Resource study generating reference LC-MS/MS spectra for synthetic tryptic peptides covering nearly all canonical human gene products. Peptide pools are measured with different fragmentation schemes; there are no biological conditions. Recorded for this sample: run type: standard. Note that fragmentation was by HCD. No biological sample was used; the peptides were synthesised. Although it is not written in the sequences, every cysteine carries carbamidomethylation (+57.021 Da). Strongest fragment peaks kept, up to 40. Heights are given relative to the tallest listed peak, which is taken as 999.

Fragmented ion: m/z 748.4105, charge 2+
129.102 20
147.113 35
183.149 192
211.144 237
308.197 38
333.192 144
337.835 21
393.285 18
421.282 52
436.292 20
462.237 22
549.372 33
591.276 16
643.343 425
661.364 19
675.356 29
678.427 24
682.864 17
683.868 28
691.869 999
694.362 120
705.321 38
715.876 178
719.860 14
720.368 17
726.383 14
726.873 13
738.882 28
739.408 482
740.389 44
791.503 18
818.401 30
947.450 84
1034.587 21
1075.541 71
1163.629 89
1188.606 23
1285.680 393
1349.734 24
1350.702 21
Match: LPPIKELNEEWK
Confidence: 99%
Mods: none | Monoisotopic mass: 1494.8082 Da | Order not shown by the fragments: none
Fragment annotation: [(129.102, "y1-H2O"), (147.113, "y1"), (183.149, "a2"), (211.144, "b2"), (308.197, "b3"), (333.192, "y2"), (393.285, "a4"), (421.282, "b4"), (436.292, "internal PPIK"), (462.237, "y3"), (549.372, "b5"), (591.276, "y4"), (643.343, "y10²⁺"), (675.356, "b11²⁺"), (682.864, "y11-H2O²⁺"), (691.869, "y11²⁺"), (705.321, "y5"), (739.408, "p-H2O²⁺"), (791.503, "b7"), (818.401, "y6"), (947.450, "y7"), (1034.587, "b9"), (1075.541, "y8"), (1163.629, "b10"), (1285.680, "y10")]